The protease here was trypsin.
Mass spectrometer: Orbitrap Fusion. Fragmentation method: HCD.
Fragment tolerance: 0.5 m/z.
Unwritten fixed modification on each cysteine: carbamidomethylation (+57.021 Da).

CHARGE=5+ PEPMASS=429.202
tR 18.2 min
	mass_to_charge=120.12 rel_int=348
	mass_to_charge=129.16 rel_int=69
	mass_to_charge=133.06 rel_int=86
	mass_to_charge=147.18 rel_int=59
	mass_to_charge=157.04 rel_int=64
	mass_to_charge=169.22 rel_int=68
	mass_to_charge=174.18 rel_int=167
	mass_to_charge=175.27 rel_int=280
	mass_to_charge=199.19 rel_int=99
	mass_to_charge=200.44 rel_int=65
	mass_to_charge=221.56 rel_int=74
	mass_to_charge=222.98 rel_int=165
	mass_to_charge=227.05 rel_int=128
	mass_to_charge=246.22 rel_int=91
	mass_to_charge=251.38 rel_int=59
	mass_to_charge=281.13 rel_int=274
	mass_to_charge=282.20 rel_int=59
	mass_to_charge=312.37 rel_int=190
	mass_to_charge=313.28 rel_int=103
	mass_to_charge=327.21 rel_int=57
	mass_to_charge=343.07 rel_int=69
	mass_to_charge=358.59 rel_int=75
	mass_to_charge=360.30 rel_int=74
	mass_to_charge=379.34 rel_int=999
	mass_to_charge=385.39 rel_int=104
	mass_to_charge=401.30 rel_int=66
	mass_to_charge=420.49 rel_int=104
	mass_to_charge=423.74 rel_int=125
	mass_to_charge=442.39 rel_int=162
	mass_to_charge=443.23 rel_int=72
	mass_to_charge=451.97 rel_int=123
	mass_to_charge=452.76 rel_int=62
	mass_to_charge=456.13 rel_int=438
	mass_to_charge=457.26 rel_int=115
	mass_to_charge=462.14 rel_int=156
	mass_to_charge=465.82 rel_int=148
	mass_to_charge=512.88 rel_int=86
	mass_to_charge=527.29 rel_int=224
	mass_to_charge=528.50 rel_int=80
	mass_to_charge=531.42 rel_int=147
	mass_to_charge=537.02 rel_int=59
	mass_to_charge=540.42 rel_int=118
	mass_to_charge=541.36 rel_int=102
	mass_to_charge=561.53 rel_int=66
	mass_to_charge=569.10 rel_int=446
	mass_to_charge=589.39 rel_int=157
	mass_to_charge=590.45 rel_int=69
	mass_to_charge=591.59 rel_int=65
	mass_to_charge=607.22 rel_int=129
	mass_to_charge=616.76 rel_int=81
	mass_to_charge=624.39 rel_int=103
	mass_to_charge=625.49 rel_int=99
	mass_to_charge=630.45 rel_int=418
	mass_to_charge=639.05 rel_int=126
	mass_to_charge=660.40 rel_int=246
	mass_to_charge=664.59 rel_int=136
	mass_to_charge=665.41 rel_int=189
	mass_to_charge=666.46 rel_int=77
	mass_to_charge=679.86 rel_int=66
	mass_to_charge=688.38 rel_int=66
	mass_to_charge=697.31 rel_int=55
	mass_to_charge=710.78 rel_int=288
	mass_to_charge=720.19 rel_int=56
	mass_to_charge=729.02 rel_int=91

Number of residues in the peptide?
Peptide length = 18 residues.

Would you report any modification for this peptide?
No, none to report.

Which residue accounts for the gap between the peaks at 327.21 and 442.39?
The peaks are 115.18 apart, matching aspartate (D) with residue mass 115.03.

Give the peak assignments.
120.12: immonium F; 175.27: y1; 312.37: y2; 327.21: b3; 442.39: b4; 456.13: y4; 457.26: y4 13C; 527.29: y5; 589.39: b5; 590.45: b5 13C; 624.39: y6; 664.59: y11++; 679.86: b11++; 729.02: y12++

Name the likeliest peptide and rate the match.
VARDFPEEREECPAGSHR - 0.99

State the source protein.
S-methyl-5'-thioadenosine phosphorylase (mtnP, A0AAX3WB10), residues 243 to 260.

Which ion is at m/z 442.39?
Assignment for m/z 442.39: b4, i.e. the first 4 residues (VARD), charge 1+.

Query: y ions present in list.
y1, y2, y4, y5, y6, y11 and y12.